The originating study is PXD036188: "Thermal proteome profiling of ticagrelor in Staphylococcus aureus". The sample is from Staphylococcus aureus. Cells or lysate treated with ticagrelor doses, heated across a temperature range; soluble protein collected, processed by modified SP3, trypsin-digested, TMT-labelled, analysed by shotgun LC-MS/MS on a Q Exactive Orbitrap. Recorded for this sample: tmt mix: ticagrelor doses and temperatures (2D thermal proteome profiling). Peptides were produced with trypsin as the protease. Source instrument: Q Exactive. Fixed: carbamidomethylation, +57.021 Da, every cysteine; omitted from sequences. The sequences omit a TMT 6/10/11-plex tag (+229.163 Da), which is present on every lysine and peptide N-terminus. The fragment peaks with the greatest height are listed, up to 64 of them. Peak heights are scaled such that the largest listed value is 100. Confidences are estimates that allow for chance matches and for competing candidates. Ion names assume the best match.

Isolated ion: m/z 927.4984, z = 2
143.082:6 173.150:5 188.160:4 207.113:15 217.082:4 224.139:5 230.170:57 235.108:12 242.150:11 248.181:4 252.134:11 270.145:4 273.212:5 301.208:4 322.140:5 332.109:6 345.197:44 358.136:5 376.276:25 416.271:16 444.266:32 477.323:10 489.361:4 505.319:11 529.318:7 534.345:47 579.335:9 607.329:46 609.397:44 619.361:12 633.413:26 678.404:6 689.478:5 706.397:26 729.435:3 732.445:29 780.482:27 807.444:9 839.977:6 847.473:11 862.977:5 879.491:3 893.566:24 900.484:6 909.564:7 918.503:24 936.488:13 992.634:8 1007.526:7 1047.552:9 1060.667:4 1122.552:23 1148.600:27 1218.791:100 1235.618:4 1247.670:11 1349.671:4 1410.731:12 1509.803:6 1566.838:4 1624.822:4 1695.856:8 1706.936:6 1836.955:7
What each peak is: 505.319 y2, 619.361 y3, 732.445 y4, 847.473 y5, 918.503 y6, 1047.552 y7, 1148.600 y8, 1247.670 y9, 1410.731 y10, 1509.803 y11, 345.197 b1, 444.266 b2, 607.329 b3, 706.397 b4, 807.444 b5, 936.488 b6, 1007.526 b7, 1122.552 b8, 1349.671 b10, 1706.936 b11, 416.271 a2, 579.335 a3, 678.404 a4, 230.170 whole tag
Shortlist:
* DVYVTEADLNKE (confidence 99%)
Elemental formula: C76[13C]8H134N16[15N]2O28; Calculated monoisotopic mass: 1852.9824 Da; Mass error: -0.1 ppm; Share of listed intensity explained: 48%; Bond coverage: 11 of 11; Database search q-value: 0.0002; Order not fixed by the main ion series: none